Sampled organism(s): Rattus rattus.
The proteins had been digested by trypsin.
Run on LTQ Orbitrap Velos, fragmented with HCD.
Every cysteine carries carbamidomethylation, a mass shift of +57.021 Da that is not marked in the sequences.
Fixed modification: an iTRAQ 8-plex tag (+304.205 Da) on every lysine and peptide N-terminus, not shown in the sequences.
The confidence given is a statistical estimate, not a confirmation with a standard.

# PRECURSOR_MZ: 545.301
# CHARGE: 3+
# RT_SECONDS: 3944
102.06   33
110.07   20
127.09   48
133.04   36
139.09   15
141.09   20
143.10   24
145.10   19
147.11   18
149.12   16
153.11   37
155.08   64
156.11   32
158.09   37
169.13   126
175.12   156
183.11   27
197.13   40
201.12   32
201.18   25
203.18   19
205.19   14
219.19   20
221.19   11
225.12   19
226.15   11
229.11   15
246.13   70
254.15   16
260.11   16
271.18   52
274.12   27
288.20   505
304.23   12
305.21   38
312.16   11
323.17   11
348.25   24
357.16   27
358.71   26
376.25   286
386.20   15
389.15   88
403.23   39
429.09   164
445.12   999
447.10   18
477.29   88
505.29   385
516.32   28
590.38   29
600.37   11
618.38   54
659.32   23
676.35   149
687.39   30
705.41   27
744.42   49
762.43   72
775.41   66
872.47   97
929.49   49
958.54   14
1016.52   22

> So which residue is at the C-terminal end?
R (arginine).

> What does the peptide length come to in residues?
12 amino acid residues.

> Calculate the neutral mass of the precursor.
Using (m/z − 1.00728) × 3, the mass is 1632.881 Da.

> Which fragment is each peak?
175.12: y1; 288.20: y2; 403.23: y3; 516.32: y4; 676.35: y5; 775.41: y6; 872.47: y7; 929.49: y8; 1016.52: y9; 376.25: b1; 505.29: b2; 618.38: b3; 705.41: b4; 762.43: b5; 958.54: b7; 158.09: y1-NH3; 271.18: y2-NH3; 386.20: y3-NH3; 659.32: y5-NH3; 600.37: b3-H2O; 687.39: b4-H2O; 744.42: b5-H2O; 348.25: a1; 477.29: a2; 590.38: a3; 127.09: internal GP-CO; 155.08: internal GP; 169.13: internal PV-CO; 183.11: internal LS-H2O; 197.13: internal PV; 201.12: internal LS; 246.13: internal CL-CO; 254.15: internal GPV; 260.11: internal VC; 274.12: internal CL; 357.16: internal PVC; 389.15: internal CLD; 102.06: immonium E; 133.04: immonium C(cam); 305.21: cleaved tag

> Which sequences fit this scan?
AELSGPVCLDLR
Confidence: secure